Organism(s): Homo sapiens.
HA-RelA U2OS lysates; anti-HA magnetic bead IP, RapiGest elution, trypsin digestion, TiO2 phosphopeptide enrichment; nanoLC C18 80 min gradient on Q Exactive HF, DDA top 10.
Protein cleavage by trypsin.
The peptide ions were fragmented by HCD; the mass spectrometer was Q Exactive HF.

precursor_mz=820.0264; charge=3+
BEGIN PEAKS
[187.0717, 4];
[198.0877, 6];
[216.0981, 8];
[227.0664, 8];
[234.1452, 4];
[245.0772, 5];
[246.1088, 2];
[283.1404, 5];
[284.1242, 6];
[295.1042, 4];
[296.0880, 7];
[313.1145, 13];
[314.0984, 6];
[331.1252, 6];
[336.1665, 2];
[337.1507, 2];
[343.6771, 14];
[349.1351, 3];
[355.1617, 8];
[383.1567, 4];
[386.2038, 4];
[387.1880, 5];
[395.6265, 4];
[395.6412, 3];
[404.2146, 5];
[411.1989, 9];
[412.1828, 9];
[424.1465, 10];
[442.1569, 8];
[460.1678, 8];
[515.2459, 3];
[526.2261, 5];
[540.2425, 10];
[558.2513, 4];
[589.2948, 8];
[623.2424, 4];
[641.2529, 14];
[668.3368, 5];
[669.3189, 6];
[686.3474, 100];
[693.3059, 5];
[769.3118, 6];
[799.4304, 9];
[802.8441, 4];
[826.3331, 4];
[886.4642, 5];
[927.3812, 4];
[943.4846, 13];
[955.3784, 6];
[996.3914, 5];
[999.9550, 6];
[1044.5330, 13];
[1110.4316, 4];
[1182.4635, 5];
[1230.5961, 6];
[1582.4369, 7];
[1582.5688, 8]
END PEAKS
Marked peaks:
187.0717 GE internal
198.0877 SQ-H2O internal
216.0981 SQ internal
227.0664 b2-H2O
245.0772 b2
246.1088 TGS internal
283.1404 QPG internal
284.1242 PGE internal
313.1145 DSQ-H2O internal
314.0984 b3-H2O
331.1252 DSQ internal
343.6771 y6²⁺
386.2038 y3-H2O
387.1880 y3-NH3
404.2146 y3
411.1989 PGQQ internal
412.1828 QPGE internal
442.1569 b4-H2O
460.1678 b4
515.2459 y4-NH3
526.2261 PGEQN internal
540.2425 PGQQE internal
589.2948 y5
641.2529 PGEQND internal
668.3368 y6-H2O
669.3189 y6-NH3
686.3474 y6
799.4304 y7
886.4642 y8
943.4846 y9
999.9550 y19²⁺
1044.5330 y10
1230.5961 y12
Candidate: EDSQPGEQNDQGETGSLPGQQEK
P(correct): 90%
Also possible: nothing close
Monoisotopic mass: 2457.0528 Da | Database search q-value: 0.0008 | Neutral mass: 2457.057 Da